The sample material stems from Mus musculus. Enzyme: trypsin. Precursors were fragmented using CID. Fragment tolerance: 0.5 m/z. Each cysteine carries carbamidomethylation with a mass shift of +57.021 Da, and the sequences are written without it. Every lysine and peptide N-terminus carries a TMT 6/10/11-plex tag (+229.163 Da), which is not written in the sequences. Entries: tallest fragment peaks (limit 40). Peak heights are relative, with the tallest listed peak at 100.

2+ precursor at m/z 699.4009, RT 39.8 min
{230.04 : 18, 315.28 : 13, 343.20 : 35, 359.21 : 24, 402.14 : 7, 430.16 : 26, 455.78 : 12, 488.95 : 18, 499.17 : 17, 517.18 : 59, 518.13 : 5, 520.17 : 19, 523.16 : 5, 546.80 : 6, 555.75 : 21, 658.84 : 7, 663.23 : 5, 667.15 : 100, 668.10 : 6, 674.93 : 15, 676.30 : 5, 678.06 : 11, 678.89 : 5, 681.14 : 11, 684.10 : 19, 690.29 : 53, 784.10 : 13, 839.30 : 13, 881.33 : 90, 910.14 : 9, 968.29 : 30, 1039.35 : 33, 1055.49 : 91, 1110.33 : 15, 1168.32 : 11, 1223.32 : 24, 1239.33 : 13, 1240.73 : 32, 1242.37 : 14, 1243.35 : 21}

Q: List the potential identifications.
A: LSSPPQAEAIR (very strong, 99%)

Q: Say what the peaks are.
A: 1055.49: y10; 881.33: y8; 517.18: b3; 690.29: precursor-H2O²⁺; 343.20: b1; 1039.35: b8; 968.29: y9; 430.16: b2; 359.21: y3; 1223.32: b10; 499.17: b3-H2O; 1110.33: b9; 315.28: a1; 839.30: b6; 784.10: y7; 910.14: b7; 402.14: a2; 518.13: b3 13C

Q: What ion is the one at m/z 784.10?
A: m/z 784.10 is identified as y7, representing the last 7 residues (PQAEAIR), charge 1+.

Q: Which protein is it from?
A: N-lysine methyltransferase SMYD2 (Smyd2, Q8R5A0), residues 282 to 292.

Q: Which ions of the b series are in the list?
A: b1, b2, b3, b6, b7, b8, b9 and b10.

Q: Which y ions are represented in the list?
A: y3, y7, y8, y9 and y10.